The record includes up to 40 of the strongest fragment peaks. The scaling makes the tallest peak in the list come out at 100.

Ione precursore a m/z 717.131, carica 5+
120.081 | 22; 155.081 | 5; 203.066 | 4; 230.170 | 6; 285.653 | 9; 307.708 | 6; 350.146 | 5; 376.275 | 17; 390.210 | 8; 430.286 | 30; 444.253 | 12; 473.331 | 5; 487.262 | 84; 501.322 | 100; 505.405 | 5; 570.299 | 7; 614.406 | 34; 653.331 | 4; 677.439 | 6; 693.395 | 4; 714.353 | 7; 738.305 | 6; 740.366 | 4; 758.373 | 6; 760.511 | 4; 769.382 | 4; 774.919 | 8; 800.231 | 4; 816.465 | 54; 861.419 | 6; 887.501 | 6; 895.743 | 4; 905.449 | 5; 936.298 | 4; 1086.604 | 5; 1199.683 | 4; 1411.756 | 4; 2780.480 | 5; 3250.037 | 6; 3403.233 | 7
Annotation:
imm F: 120.08
internal PG: 155.08
internal SD: 203.07
whole tag: 230.17
y6-H3PO4 2+: 285.65
internal PHD: 350.15
y4: 390.21
b2: 430.29
a3: 473.33
y5: 487.26
b3: 501.32
y6-H3PO4: 570.30
b4: 614.41
y8-H3PO4: 758.37
b13 2+: 774.92
b6: 816.47
b7: 887.50
y9-H3PO4: 905.45
b9: 1086.60
b10: 1199.68
Peptide: [TMT6plex]-TVAISDAAQLPHDYC[Carbamidomethyl]TT[Phospho]PGGTLFSTT[Phospho]PGGTR, probability 50% / [TMT6plex]-TVAISDAAQLPHDY[Phospho]C[Carbamidomethyl]TTPGGTLFSTT[Phospho]PGGTR, probability 15% / [TMT6plex]-TVAISDAAQLPHDYC[Carbamidomethyl]T[Phospho]TPGGTLFSTT[Phospho]PGGTR, probability 10% / [TMT6plex]-TVAISDAAQLPHDYC[Carbamidomethyl]TTPGGT[Phospho]LFSTT[Phospho]PGGTR, probability 10%
Protein match: Eukaryotic translation initiation factor 4E-binding protein 2 (EIF4EBP2, Q13542) | Precursor neutral mass: 3580.619 Da

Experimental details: organism=Homo sapiens. The sample: strain: hiPSC-derived retinal pigment epithelium (from IMR-90 fibroblast iPSCs); material: cells. The peptides result from digestion with trypsin. Acquisition was done on Q Exactive. These are deconvoluted peaks, so an ion of higher charge, the precursor included, can appear at its 1+ m/z.